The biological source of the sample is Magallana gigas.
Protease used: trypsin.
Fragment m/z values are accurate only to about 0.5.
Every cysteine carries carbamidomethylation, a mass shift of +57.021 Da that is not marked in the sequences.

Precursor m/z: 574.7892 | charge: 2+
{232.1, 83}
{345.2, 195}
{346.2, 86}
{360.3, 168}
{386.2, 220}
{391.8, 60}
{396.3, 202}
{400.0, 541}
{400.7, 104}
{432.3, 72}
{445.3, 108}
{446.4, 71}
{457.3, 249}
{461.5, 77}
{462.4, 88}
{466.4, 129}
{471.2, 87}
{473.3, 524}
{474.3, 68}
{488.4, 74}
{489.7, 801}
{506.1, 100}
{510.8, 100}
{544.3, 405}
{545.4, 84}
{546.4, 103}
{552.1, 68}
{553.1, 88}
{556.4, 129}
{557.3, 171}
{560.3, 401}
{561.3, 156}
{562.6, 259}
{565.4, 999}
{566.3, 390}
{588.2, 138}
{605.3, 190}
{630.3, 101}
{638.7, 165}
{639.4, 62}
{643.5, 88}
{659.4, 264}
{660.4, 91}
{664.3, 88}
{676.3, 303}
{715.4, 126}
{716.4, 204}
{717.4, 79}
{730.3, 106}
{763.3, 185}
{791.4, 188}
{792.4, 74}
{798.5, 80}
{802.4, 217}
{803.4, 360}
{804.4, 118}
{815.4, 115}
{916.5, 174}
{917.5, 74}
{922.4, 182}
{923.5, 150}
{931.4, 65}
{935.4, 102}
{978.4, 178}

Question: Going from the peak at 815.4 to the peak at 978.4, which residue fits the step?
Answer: The step is 163.0; tyrosine (Y) has residue mass 163.1 and matches it.

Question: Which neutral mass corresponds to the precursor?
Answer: 1147.564 Da. Working: subtract the proton mass 1.00728 from the m/z, then multiply by 2.

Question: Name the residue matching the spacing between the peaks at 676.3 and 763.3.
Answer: The interval measures 87.0 and matches serine (S), residue mass 87.0.

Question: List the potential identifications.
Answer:
1) AVYGDVASPNR | very high

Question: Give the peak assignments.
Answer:
386.2	y3
473.3	y4
474.3	y4 isotope
489.7	y9²⁺
506.1	b5
544.3	y5
545.4	y5 isotope
565.4	p-H2O²⁺
605.3	b6
643.5	y6
676.3	b7
763.3	b8
798.5	y8-NH3
815.4	y8
978.4	y9

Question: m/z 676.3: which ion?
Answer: The ion at m/z 676.3 is b7, corresponding to the first 7 residues (AVYGDVA), charge 1+.